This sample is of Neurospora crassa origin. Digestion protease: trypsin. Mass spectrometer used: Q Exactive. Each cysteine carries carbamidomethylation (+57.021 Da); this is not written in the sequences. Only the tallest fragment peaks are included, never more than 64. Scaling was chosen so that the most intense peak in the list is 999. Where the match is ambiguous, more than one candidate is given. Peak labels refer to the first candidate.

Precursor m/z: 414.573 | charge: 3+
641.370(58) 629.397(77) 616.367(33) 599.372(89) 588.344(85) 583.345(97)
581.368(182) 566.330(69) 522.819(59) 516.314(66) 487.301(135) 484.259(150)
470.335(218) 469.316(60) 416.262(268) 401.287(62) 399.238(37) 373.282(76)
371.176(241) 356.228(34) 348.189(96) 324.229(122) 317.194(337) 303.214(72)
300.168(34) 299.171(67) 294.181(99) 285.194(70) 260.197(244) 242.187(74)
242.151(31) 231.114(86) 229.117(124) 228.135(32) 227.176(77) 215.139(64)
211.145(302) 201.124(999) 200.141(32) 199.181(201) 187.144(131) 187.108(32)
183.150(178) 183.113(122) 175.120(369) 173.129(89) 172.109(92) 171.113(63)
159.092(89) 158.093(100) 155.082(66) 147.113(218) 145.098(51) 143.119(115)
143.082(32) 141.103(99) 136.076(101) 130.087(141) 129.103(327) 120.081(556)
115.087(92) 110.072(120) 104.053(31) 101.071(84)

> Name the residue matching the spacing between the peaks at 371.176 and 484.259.
The gap amounts to 113.083; the matching residue is leucine or isoleucine (L/I) at residue mass 113.084.

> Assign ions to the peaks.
{"y1": 175.120, "y3": 317.194, "y4": 416.262, "y5": 487.301, "y6": 588.344, "b3": 371.176, "b4": 484.259, "y1-NH3": 158.093, "y3-NH3": 300.168, "y4-NH3": 399.238, "y7-H2O": 641.370, "int(AVA)": 242.151, "int(PIL)": 324.229}

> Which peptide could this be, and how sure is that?
CPILVATAVAAR
Est. probability: 99%
Next best: none found

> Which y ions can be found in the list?
y1, y3, y4, y5 and y6.

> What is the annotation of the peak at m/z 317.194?
It is y3 at m/z 317.194: the last 3 residues (AAR), charge 1+.